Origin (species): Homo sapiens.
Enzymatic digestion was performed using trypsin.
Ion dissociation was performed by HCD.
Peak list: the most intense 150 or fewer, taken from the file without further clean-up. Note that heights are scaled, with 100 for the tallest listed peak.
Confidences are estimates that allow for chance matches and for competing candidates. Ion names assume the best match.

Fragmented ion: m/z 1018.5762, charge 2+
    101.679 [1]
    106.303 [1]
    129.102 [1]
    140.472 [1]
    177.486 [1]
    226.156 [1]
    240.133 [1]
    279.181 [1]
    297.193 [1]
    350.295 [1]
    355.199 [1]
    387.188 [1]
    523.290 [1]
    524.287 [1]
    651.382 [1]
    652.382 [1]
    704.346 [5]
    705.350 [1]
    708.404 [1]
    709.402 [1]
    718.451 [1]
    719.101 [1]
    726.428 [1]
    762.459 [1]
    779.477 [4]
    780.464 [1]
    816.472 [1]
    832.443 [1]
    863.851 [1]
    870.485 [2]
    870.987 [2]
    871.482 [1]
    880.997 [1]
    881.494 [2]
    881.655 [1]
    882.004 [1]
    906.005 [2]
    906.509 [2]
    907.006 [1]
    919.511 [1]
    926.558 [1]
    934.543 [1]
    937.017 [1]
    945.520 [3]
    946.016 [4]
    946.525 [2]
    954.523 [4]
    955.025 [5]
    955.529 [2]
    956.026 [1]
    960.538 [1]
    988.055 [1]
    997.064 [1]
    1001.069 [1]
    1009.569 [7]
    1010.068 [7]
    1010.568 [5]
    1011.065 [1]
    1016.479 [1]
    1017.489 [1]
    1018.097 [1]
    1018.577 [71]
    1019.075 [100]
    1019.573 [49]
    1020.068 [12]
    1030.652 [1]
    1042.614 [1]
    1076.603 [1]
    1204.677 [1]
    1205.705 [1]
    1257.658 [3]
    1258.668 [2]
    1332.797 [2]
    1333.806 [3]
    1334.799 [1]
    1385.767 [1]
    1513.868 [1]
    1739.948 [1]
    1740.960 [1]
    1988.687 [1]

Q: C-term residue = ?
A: Lysine, i.e. K.

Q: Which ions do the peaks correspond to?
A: 704.346 -> y6, 832.443 -> y7, 960.538 -> y8, 1257.658 -> y11, 1385.767 -> y12, 1513.868 -> y13, 1739.948 -> y15, 870.485 -> y15^2, 906.005 -> y16^2, 954.523 -> y17^2, 226.156 -> b2, 297.193 -> b3, 523.290 -> b5, 651.382 -> b6, 779.477 -> b7, 1076.603 -> b10, 1332.797 -> b12, 816.472 -> b15^2, 880.997 -> b16^2, 945.520 -> b17^2, 129.102 -> y1-H2O, 387.188 -> y3-H2O, 946.016 -> y17-NH3^2, 279.181 -> b3-H2O, 762.459 -> b7-NH3, 937.017 -> b17-NH3^2, 1009.569 -> precursor-H2O^2, 1018.577 -> precursor^2, 355.199 -> PEK internal, 652.382 -> b6 13C, 705.350 -> y6 13C, 870.987 -> y15^2 13C, 871.482 -> y15^2 13C2, 881.494 -> b16^2 13C, 882.004 -> b16^2 13C2, 906.509 -> y16^2 13C, 907.006 -> y16^2 13C2, 946.525 -> y17-NH3^2 13C, 955.025 -> y17^2 13C, 955.529 -> y17^2 13C2, 956.026 -> y17^2 13C3, 1010.068 -> precursor-H2O^2 13C, 1010.568 -> precursor-H2O^2 13C2, 1011.065 -> precursor-H2O^2 13C3, 1019.075 -> precursor^2 13C, 1019.573 -> precursor^2 13C2, 1020.068 -> precursor^2 13C3, 1258.668 -> y11 13C, 1333.806 -> b12 13C, 1334.799 -> b12 13C2, 1740.960 -> y15 13C

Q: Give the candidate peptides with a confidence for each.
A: KPAPEKKPAEKKPTTEEK
Probability correct: 0.99

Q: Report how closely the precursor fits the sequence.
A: theoretical_mz=1018.5730; error=+3.2 ppm.

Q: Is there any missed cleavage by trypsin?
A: 2 skipped, after K6 and K11.

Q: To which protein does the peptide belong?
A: Large ribosomal subunit protein uL4 (RPL4, P36578), residues 406 to 423.

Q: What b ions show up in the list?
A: b2, b3, b5, b6, b7, b10, b12, b15, b16 and b17.